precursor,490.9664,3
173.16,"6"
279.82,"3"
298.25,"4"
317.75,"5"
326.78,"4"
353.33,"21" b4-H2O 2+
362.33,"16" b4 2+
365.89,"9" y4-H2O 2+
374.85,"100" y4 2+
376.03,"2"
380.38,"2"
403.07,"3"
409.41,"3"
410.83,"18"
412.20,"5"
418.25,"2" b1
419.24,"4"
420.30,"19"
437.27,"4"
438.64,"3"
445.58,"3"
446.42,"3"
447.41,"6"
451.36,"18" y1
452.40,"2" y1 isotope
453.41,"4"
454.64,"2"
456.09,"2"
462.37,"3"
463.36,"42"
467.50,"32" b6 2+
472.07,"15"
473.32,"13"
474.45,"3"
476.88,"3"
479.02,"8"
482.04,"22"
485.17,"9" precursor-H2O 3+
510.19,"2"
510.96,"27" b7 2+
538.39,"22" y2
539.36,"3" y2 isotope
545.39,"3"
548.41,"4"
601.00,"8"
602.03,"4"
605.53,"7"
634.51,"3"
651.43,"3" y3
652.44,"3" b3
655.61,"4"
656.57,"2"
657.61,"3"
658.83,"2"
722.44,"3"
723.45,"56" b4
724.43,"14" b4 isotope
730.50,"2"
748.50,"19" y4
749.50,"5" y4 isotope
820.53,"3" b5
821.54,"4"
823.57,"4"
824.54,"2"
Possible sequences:
- [+304.2071]-LM[+15.9949]SAPLSK[+304.2071] (prob. 99%)
Elemental formula: C53[13C]14H117N11[15N]4O18S; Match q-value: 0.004

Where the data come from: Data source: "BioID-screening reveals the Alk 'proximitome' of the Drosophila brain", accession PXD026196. Organism: Drosophila melanogaster. Streptavidin pull-down of biotinylated proteins from larval brains, on-bead LysC/trypsin digestion, TMTpro labelling, high-pH reversed-phase fractionation; nanoLC C18 on Orbitrap Fusion Lumos, data-dependent SPS-MS3 reporter quantitation. Recorded for this sample: material: larval brain; extract: streptavidin pull-down of biotinylated proteins. Protein cleavage by trypsin. These are CID spectra acquired on Orbitrap Fusion Lumos. Fragment m/z values are accurate only to about 0.5.